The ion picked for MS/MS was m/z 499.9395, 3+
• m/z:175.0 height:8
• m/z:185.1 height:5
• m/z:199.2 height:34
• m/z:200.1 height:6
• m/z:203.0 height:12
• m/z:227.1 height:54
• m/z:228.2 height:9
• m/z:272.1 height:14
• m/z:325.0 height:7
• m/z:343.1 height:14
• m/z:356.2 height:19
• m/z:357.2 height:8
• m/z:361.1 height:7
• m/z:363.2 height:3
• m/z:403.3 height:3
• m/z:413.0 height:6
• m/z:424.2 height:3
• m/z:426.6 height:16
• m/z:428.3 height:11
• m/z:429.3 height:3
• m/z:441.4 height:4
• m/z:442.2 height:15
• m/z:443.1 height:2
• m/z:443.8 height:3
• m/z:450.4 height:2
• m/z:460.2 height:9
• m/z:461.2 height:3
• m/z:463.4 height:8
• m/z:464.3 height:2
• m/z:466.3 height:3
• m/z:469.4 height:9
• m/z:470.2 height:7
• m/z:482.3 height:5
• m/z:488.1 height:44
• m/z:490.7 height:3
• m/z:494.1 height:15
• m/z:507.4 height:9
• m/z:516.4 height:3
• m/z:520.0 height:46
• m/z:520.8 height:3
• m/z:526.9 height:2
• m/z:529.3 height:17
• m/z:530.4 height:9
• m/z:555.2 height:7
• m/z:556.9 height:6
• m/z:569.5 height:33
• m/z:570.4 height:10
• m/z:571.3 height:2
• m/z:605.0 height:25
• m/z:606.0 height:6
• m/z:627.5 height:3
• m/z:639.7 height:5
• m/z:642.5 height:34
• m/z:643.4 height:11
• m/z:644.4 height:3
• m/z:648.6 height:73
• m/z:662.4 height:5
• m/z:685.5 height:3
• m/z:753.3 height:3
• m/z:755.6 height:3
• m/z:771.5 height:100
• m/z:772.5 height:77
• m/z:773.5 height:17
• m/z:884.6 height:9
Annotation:
| m/z | ion |
|---|---|
| 413.0 | y(7)²⁺ |
| 463.4 | y(8)²⁺ +T |
| 520.0 | y(9)²⁺ +L |
| 569.5 | y(10)²⁺ +V |
| 605.0 | y(11)²⁺ +A |
| 648.6 | y(12)²⁺ +S |
| 203.0 | b(2) +DS |
| 361.1 | b(4) +SA |
| 460.2 | b(5) +V |
| 443.8 | b(9)²⁺ |
| 662.4 | b(13)²⁺ |
| 356.2 | y(3)-H2O |
| 185.1 | b(2)-H2O |
| 272.1 | b(3)-H2O |
| 343.1 | b(4)-H2O |
| 442.2 | b(5)-H2O |
| 555.2 | b(6)-H2O |
| 175.0 | y(1) or a(2) |
| 443.1 | b(5)-H2O 13C |
| 461.2 | b(5) 13C |
Suggested sequence: DSSAVLTVLTHQAR, very high
Formula: C63H108N20O22; Precursor error: +1.3 ppm; Explained intensity: 35%; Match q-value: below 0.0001; Protein match: Homoserine dehydrogenase (L860_03840, A0A9X5LU09); Residues the ladder does not order: D1-S2, V8-L9, T10-A13

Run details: The sample was prepared from Cutibacterium granulosum DSM 20700. The enzyme used for digestion was trypsin. Measured on Orbitrap Fusion Lumos (CID). Fragments were measured at unit resolution, so match them within 0.5 m/z.